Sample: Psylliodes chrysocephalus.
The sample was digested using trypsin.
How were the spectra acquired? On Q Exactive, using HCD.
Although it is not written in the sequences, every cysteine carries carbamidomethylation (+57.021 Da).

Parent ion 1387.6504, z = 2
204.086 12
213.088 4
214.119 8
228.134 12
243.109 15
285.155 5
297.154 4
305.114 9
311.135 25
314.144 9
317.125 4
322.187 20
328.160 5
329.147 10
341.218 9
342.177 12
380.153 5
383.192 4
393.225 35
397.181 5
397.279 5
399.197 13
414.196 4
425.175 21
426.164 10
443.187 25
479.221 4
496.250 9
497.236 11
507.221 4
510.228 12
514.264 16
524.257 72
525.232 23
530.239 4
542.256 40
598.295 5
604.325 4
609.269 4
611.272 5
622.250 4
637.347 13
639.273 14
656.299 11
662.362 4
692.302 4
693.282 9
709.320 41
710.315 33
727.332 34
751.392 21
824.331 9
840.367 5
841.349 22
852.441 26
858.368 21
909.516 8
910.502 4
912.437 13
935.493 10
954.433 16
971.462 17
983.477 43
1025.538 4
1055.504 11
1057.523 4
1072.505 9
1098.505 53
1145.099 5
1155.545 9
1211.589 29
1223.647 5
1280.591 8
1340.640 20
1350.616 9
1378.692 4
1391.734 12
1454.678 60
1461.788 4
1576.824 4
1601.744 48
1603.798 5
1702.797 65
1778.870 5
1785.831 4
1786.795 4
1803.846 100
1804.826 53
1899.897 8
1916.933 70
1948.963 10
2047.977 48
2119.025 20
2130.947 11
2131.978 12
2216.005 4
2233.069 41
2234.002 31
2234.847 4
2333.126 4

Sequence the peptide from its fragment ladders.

The uncharged mass of the precursor at m/z 1387.6504 (2+) is 2773.286 Da.

For the y series, read from the C-terminus and start from water plus a proton (19.018):
y2 322.187: +303.169 = maybe F + R; order not shown
y3 393.225: +71.038 = A
y4 524.257: +131.032 = M
y5 637.347: +113.090 = L/I
y6 751.392: +114.045 = N
y7 852.441: +101.049 = T
y8 983.477: +131.036 = M
y9 1098.505: +115.028 = D
y10 1211.589: +113.084 = L/I
y11 1340.640: +129.051 = E
y12 1454.678: +114.038 = N
y13 1601.744: +147.066 = F
y14 1702.797: +101.053 = T
y15 1803.846: +101.049 = T
y16 1916.933: +113.087 = L/I
y17 2047.977: +131.044 = M
y18 2119.025: +71.048 = A
y19 2233.069: +114.044 = N
Mass difference, last y ion to MH+: 541.22 = a stretch of undetermined residues

From the N-terminus, the b series, with one proton (1.007) as its origin:
b ion 329.147: +328.140 = a stretch of undetermined residues
b ion 443.187: +114.040 = N
b ion 542.256: +99.069 = V
b ion 656.299: +114.043 = N
b ion 727.332: +71.033 = A
b ion 858.368: +131.036 = M
b ion 971.462: +113.094 = L/I
b ion 1072.505: +101.043 = T

What the steps support is (328.140 Da)NVNAMLTTFNELDMTNLMA(303.169 Da); they leave the rest open. Leu and Ile weigh the same, so both are written L.

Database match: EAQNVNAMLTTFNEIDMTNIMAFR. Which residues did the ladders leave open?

328.140 = EAQ (calculated 328.138)
303.169 = FR (calculated 303.170)
Calculated mass 2773.287 Da; observed 2773.286 Da.

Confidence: confident, 99%
Assigned peaks: y2 at 322.19, y3 at 393.23, y4 at 524.26, y5 at 637.35, y6 at 751.39, y7 at 852.44, y8 at 983.48, y9 at 1098.51, y10 at 1211.59, y11 at 1340.64, y12 at 1454.68, y13 at 1601.74, y14 at 1702.80, y15 at 1803.85, y16 at 1916.93, y17 at 2047.98, y18 at 2119.03, y19 at 2233.07, b3 at 329.15, b4 at 443.19, b5 at 542.26, b6 at 656.30, b7 at 727.33, b8 at 858.37, b9 at 971.46, b10 at 1072.51, y15-H2O at 1785.83, y15-NH3 at 1786.80, y16-NH3 at 1899.90, y19-NH3 at 2216.01, b3-H2O at 311.14, b4-H2O at 425.18, b4-NH3 at 426.16, b5-NH3 at 525.23, b6-NH3 at 639.27, b7-H2O at 709.32, b7-NH3 at 710.32, b8-H2O at 840.37, b8-NH3 at 841.35, b9-NH3 at 954.43, b11-H2O at 1155.55, b20-NH3 at 2234.00, a5 at 514.26, internal-NV at 214.12, internal-NI at 228.13, internal-QN at 243.11, internal-VNA at 285.16, internal-AQN at 314.14, internal-NAM at 317.13, internal-NVN at 328.16, internal-QNV at 342.18, internal-NVNA at 399.20